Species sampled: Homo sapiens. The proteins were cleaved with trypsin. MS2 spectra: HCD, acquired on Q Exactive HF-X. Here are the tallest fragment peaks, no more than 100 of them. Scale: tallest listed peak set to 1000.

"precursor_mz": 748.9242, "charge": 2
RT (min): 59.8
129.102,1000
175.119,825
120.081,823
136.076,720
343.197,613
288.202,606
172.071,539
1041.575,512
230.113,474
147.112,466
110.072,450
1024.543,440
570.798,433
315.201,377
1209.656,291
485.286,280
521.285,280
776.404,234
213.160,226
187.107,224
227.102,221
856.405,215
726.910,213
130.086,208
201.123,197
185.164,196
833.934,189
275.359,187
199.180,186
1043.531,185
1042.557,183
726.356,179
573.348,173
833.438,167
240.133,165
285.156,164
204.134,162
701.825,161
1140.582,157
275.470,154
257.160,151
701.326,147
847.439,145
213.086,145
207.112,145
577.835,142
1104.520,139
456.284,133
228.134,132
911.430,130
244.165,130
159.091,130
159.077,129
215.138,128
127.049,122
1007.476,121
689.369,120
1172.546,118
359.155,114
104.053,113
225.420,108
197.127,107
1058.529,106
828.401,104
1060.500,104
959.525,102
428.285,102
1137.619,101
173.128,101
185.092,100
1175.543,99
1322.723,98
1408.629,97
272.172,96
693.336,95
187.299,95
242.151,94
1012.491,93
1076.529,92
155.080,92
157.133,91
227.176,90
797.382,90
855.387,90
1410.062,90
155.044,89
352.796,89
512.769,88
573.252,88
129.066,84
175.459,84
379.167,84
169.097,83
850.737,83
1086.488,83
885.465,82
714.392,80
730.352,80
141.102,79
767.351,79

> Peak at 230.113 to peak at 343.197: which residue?
The gap is 113.084, which matches leucine or isoleucine (L/I), residue mass 113.084.

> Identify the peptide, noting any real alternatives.
TGAIIPELEREIR [very high]

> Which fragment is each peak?
y1 +R	175.12
y2 +I	288.20
y4 +RE	573.35
y8	1041.58
y8²⁺	521.29
y9²⁺ +I	577.84
b2 +TG	159.08
b3 +A	230.11
b4 +I	343.20
b5 +I	456.28
b11	1209.66
b12 +I	1322.72
y8-NH3	1024.54
y8-NH3²⁺	512.77
y9-NH3	1137.62
a4	315.20
a5	428.29
internal GAI	242.15

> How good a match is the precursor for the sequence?
The calculated m/z equals 748.9252; accordingly, the error equals -1.3 ppm.